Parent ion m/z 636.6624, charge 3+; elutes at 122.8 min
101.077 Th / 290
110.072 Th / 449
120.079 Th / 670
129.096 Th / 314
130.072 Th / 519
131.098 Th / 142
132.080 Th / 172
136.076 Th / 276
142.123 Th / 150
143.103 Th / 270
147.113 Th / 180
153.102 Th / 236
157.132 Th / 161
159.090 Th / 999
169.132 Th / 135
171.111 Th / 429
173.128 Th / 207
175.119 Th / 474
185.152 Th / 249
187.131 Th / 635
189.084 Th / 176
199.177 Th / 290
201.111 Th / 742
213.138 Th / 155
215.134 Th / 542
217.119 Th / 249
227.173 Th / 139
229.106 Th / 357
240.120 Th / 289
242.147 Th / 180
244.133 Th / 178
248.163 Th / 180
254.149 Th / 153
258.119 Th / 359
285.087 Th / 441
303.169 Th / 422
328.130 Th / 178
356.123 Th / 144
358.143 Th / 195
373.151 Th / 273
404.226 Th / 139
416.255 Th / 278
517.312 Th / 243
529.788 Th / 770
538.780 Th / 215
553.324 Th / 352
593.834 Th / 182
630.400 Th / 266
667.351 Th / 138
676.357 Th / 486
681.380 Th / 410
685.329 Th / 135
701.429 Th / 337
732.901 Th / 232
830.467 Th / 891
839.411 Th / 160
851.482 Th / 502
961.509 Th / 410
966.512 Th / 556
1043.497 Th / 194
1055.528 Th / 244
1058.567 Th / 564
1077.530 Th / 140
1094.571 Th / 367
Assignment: WDAALGSLQDGLQHLGAR
Probability correct: 0.99
Calculated mass: 1906.9650 Da | Mass error: +0.2 ppm | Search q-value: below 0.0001 | Taxon: Gallus gallus | Stretches of unproven order: W1-A3, G6-L8, G11-L12, H14-A17
Marked peaks: 175.119: y1, 553.324: y5, 681.380: y6, 851.482: y8, 966.512: y9, 1094.571: y10, 676.357: y13++, 732.901: y14++, 373.151: b3, 538.780: y10-H2O++, 667.351: y13-H2O++, 110.072: Imm-H, 159.090: Imm-W

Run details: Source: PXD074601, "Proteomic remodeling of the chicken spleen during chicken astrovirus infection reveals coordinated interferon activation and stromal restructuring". The sample was prepared from Gallus gallus. The sample: strain: specific-pathogen-free White Leghorn; material: spleen; time: 4 days post-infection. Protease: trypsin. For these measurements the instrument was Q Exactive.